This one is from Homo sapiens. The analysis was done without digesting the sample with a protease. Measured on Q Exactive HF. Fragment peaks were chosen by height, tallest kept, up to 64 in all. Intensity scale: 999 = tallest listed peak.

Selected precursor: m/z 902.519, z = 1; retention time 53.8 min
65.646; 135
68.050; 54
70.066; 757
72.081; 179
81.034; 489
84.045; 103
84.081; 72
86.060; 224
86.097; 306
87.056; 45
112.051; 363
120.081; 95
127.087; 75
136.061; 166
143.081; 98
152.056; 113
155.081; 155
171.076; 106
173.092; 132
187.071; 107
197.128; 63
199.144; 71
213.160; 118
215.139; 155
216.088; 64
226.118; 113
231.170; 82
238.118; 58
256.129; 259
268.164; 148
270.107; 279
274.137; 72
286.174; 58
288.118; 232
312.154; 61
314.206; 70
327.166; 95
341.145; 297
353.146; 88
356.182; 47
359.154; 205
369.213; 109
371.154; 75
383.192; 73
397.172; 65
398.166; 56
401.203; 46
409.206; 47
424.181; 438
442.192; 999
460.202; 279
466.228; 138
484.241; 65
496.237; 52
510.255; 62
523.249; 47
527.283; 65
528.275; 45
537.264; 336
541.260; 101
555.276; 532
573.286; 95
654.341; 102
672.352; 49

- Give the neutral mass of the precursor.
  The expression (m/z − 1.00728) × 1 evaluates to 901.512 Da.

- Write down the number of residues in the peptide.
  A total of 9 residues.

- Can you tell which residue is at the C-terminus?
  L/I = leucine or isoleucine.

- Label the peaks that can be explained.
  immonium V 72.08
immonium L/I 86.10
b2+ 187.07
y2-H2O+ 213.16
y2+ 231.17
int. TAT-H2O 256.13
int. ATI-H2O 268.16
int. TAT 274.14
int. ATI 286.17
b3+ 288.12
int. TIV 314.21
b4-H2O+ 341.15
b4+ 359.15
b5-H2O+ 442.19
b5+ 460.20
b6-H2O+ 555.28
b6+ 573.29
b7-H2O+ 654.34
b7+ 672.35

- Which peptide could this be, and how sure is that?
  {"DATATIVVI": "firm"}

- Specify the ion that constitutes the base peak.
  What appears at m/z 442.192 is b5-H2O+, namely the first 5 residues (DATAT), charge 1+ after loss of water.

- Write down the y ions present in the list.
  y2.

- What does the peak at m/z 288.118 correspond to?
  For m/z 288.118, the assignment is b3+: the first 3 residues (DAT), charge 1+.